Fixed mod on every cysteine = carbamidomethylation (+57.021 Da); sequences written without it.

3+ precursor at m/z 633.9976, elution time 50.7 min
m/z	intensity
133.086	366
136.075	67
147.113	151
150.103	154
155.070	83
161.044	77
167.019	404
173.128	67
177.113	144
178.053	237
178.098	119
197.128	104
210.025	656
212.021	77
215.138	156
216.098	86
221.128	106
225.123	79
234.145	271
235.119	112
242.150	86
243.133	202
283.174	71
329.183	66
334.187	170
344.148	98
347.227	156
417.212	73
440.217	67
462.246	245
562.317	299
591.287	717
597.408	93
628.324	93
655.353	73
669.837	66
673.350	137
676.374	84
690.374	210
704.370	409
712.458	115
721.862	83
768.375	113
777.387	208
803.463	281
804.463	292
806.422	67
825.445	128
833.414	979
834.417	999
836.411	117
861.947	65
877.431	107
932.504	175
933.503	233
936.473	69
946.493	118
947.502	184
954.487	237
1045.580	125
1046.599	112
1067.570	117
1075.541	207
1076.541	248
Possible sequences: no confident match
Observed mass: 1898.971 Da

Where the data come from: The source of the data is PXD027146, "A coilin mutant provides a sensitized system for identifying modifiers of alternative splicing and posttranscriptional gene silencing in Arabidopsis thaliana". Taxonomy: Arabidopsis thaliana. The sample: strain: Col-0; material: seedlings; time: 2 weeks old. Protease used: trypsin. Instrument and fragmentation method: Q Exactive, HCD.